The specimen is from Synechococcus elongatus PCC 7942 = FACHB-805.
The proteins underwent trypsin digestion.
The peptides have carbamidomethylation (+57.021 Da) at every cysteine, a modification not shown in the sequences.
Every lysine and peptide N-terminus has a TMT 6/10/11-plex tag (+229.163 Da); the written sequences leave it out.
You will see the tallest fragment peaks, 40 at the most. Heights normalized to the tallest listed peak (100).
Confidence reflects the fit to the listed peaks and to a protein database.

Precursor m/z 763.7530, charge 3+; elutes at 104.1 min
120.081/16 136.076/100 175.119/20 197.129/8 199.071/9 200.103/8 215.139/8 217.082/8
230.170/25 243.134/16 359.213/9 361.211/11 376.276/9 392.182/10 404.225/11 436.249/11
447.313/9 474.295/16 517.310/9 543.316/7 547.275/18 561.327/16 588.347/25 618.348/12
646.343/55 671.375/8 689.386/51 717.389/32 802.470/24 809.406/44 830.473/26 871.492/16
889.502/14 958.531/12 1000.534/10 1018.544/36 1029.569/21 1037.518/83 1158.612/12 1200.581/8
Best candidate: MLSQLSELEAQLEALQTR
Confidence in the match: high
PTMs: only the fixed ones | Molecular formula: C95[13C]4H170N25[15N]O33S | Precursor error: +5.4 ppm | Share of listed intensity explained: 54% | Backbone bonds with an ion: 16 of 17 | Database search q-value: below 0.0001 | From protein: Phenylalanine--tRNA ligase alpha subunit (pheS, Q31LH5) | Precursor neutral mass: 2288.237 Da | Order not fixed by the main ion series: Q16-T17
Fragment assignments:
120.081/16[?] 136.076/100[?] 175.119/20[y1] 197.129/8[?] 199.071/9[internal SE-H2O] 200.103/8[internal AQ] 215.139/8[internal EL-CO] 217.082/8[internal SE]
230.170/25[cleaved tag] 243.134/16[internal EL] 359.213/9[?] 361.211/11[b1] 376.276/9[?] 392.182/10[?] 404.225/11[y3] 436.249/11[?]
447.313/9[?] 474.295/16[b2] 517.310/9[y4] 543.316/7[b3-H2O] 547.275/18[?] 561.327/16[b3] 588.347/25[y5] 618.348/12[?]
646.343/55[?] 671.375/8[b4-H2O] 689.386/51[b4] 717.389/32[y6] 802.470/24[b5] 809.406/44[?] 830.473/26[y7] 871.492/16[b6-H2O]
889.502/14[b6] 958.531/12[y8] 1000.534/10[b7-H2O] 1018.544/36[b7] 1029.569/21[y9] 1037.518/83[?] 1158.612/12[y10] 1200.581/8[?]